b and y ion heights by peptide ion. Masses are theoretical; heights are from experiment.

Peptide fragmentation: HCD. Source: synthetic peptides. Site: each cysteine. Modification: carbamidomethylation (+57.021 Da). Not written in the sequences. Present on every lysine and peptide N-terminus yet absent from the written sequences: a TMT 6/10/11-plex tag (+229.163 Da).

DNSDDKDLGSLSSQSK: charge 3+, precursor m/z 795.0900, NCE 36
345.197 -- 272 = b1
376.276 -- 409 = y1
459.240 -- 45 = b2
463.308 -- 272 = y2
567.296 -- 45 = b6^2
591.366 -- 136 = y3
624.809 -- 999 = b7^2
661.299 -- 409 = b4
678.398 -- 227 = y4
681.351 -- 182 = b8^2
709.862 -- 182 = b9^2
753.378 -- 318 = b10^2
765.430 -- 409 = y5
776.326 -- 454 = b5
804.472 -- 545 = y11^2
809.920 -- 182 = b11^2
853.436 -- 182 = b12^2
861.986 -- 318 = y12^2
878.514 -- 136 = y6
919.499 -- 45 = y13^2
960.981 -- 91 = b14^2
963.015 -- 91 = y14^2
965.547 -- 91 = y7
1020.036 -- 136 = y15^2
1022.568 -- 227 = y8
1135.652 -- 363 = y9
1248.611 -- 91 = b7
1250.679 -- 45 = y10

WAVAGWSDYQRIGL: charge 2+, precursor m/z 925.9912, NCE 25
416.250 -- 490 = b1
487.287 -- 470 = b2
586.367 -- 579 = y5
657.392 -- 380 = b4
714.414 -- 150 = b5
749.430 -- 999 = y6
775.391 -- 400 = b11^2
831.933 -- 330 = b12^2
860.444 -- 270 = b13^2
864.457 -- 80 = y7
900.493 -- 260 = b6
951.489 -- 160 = y8
987.525 -- 100 = b7
1102.552 -- 599 = b8
1137.569 -- 80 = y9
1194.590 -- 350 = y10
1265.615 -- 500 = b9
1364.696 -- 170 = y12
1435.733 -- 260 = y13

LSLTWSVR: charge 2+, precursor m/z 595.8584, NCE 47
175.119 -- 999 = y1
274.153 -- 20 = y4^2
274.187 -- 120 = y2
343.254 -- 360 = b1
361.219 -- 80 = y3
430.286 -- 470 = b2
543.370 -- 440 = b3
547.299 -- 100 = y4
644.418 -- 470 = b4
648.346 -- 70 = y5
761.430 -- 40 = y6
830.497 -- 60 = b5
848.462 -- 120 = y7
917.529 -- 70 = b6

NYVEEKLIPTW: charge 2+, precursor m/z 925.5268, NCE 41
205.097 -- 70 = y1
306.145 -- 170 = y2
344.213 -- 350 = b1
403.198 -- 80 = y3
507.276 -- 360 = b2
606.345 -- 290 = b3
611.348 -- 999 = b6^2
667.890 -- 519 = b7^2
724.432 -- 140 = b8^2
735.387 -- 330 = b4
864.430 -- 390 = b5
1221.688 -- 140 = b6
1334.772 -- 50 = b7
1447.856 -- 10 = b8

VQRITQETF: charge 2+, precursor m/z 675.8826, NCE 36
166.086 -- 320 = y1
267.134 -- 300 = y2
329.239 -- 200 = b1
414.269 -- 100 = b5^2
457.297 -- 160 = b2
478.298 -- 170 = b6^2
524.235 -- 30 = y4
542.819 -- 999 = b7^2
593.343 -- 569 = b8^2
613.398 -- 80 = b3
726.482 -- 40 = b4
827.530 -- 130 = b5
894.468 -- 80 = y7
955.589 -- 130 = b6
1022.527 -- 350 = y8
1084.631 -- 180 = b7

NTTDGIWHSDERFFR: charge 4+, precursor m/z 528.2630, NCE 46
175.119 -- 699 = y1
313.182 -- 200 = y4^2
322.187 -- 200 = y2
344.213 -- 669 = b1
365.177 -- 30 = y8^3
377.703 -- 979 = y5^2
435.217 -- 60 = y6^2
445.261 -- 440 = b2
469.256 -- 420 = y3
478.733 -- 210 = y7^2
546.308 -- 150 = b3
547.262 -- 350 = y8^2
625.357 -- 30 = y4
640.302 -- 170 = y9^2
661.335 -- 929 = b4
718.357 -- 999 = b5
725.355 -- 30 = y11^2
754.399 -- 80 = y5
831.441 -- 130 = b6
956.458 -- 30 = y7